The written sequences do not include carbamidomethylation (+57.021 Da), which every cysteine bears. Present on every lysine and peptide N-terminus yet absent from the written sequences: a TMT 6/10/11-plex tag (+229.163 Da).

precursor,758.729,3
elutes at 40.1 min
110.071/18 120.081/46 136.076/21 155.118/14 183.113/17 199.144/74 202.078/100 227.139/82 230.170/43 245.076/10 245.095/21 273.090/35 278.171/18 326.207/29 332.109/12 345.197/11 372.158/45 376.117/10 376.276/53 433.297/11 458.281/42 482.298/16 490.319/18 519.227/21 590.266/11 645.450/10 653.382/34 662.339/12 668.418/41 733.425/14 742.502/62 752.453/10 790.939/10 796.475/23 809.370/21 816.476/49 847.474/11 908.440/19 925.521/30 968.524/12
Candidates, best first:
  M(ox)LDGM(ox)VLDGLTDVYNK (high, 99%)
Modified residues: oxidation on M1 and oxidation on M5 | Elemental formula: C93[13C]8H166N20[15N]2O32S2 | Monoisotopic mass: 2273.1689 Da | Share of listed intensity explained: 21% | From protein: acetyl-CoA C-acetyltransferase (EU348_02640, A0A411DIA1) | Residues: 138-153 | Residues the ladder does not order: M1-G4, L7-L10, T11-D12
What each peak is: 376.276: y(1), 490.319: y(2), 653.382: y(3), 752.453: y(4), 968.524: y(6), 662.339: b(4), 809.370: b(5), 908.440: b(6), 136.076: imm(Y), 230.170: tag ion

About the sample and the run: The sample was sourced from Chryseobacterium sp. P567. A doxycycline-degrading bacterium, Chryseobacterium sp. WX1, was studied to understand the molecular basis of doxycycline degradation. Cells were grown in triplicate in degradation medium with or without doxycycline (50 mg/L) for 24 h, and proteomes were compared by TMT-labelled quantitative proteomics, with the pooled TMT sample fractionated into 14 runs. Experimental condition: strain: WX1; material: cells; time: 24 h; medium: doxycycline degradation medium. enzyme=trypsin. For these measurements the instrument was Orbitrap Exploris 480 and fragmentation was done by HCD.